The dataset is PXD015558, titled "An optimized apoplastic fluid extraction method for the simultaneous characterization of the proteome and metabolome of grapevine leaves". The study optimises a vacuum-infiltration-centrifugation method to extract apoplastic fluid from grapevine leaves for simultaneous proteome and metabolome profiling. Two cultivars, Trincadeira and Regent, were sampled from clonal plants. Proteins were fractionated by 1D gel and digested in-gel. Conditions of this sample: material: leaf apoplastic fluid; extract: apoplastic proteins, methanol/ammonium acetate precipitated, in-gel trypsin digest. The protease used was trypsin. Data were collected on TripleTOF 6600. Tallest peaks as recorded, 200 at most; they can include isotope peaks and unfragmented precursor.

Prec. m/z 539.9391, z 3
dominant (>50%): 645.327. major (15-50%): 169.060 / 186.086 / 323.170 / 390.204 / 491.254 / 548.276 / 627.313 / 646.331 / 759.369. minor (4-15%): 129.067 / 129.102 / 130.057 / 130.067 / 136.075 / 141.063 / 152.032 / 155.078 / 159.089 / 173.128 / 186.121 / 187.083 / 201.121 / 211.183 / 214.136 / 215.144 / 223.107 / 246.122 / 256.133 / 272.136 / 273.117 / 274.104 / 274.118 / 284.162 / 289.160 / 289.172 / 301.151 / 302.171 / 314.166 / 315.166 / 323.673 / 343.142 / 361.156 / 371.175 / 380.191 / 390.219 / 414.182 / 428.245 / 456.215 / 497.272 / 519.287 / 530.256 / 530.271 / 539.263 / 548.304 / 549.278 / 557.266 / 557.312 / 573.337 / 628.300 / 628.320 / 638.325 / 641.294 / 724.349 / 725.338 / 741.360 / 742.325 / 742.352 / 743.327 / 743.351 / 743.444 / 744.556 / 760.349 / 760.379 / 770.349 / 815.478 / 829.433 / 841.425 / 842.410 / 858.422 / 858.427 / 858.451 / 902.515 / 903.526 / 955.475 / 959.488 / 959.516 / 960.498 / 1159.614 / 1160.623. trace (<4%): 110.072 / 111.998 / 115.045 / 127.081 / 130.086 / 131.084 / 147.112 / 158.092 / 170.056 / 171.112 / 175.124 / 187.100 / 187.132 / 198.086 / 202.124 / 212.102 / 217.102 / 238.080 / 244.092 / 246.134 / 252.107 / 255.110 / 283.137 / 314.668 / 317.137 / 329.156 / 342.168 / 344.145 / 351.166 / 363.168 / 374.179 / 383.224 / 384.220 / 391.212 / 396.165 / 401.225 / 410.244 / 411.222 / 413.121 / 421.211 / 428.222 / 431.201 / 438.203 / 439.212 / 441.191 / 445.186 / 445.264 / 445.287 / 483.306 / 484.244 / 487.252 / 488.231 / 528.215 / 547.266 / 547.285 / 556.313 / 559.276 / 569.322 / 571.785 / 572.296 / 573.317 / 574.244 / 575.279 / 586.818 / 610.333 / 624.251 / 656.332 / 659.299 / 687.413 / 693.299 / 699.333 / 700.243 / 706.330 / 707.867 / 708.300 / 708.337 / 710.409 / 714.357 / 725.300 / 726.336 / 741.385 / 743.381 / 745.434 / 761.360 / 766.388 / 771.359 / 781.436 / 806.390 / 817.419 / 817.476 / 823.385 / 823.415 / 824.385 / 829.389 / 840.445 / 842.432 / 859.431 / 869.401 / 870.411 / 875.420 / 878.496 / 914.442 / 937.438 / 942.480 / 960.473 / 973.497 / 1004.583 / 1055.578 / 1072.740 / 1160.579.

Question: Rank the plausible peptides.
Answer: GQSWSLTVNPGTTGGR (prob. 99%)

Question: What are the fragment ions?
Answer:
internal PG: 155.078
a2: 158.092
W immonium: 159.089
b2-NH3: 169.060
internal SL-CO: 173.128
b2: 186.086
internal SL: 201.121
internal SL isotope: 202.124
internal NP: 212.102
internal SW-CO: 246.122
y5 2+: 246.134
b3-H2O: 255.110
y3-NH3: 272.136
b3: 273.117
internal SW: 274.118
internal SLT-H2O: 284.162
y3: 289.160
internal SLT: 302.171
y7-H2O 2+: 314.166
y7-H2O 2+ isotope: 314.668
internal TVN: 315.166
y7 2+: 323.170
y7 2+ isotope: 323.673
y8 2+: 380.191
y4: 390.204
y4 isotope: 391.212
y9-NH3 2+: 421.211
internal LTVN: 428.245
b4-H2O: 441.191
y5: 491.254
b5-H2O: 528.215
y6-H2O: 530.271
y6: 548.276
y6 isotope: 549.278
y12-NH3 2+: 571.785
y7-H2O: 627.313
y7-NH3: 628.300
y7-H2O isotope: 628.320
b6-H2O: 641.294
y7: 645.327
y7 isotope: 646.331
b6: 659.299
y14-H2O 2+: 707.867
y14-NH3 2+: 708.337
y8-H2O: 741.360
b7-H2O: 742.352
b7-H2O isotope: 743.351
y8: 759.369
b7: 760.349
y8 isotope: 760.379
b7 isotope: 761.360
y9-H2O: 840.445
b8-H2O: 841.425
b8-NH3: 842.410
b8-H2O isotope: 842.432
y9: 858.451
b9-H2O: 955.475
y10: 959.488
y10 isotope: 960.498
y12: 1159.614
y12 isotope: 1160.623

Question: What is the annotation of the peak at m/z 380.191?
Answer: At m/z 380.191 the ion is y8 2+, which denotes the last 8 residues (NPGTTGGR), charge 2+.

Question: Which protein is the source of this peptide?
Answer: Thaumatin-like protein (tlp_11, A0A438BZJ0), residues 52 to 67.

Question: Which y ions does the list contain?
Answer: y3, y4, y5, y6, y7, y8, y9, y10 and y12.

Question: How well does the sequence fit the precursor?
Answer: theoretical_mz=539.9375; error=+3.0 ppm.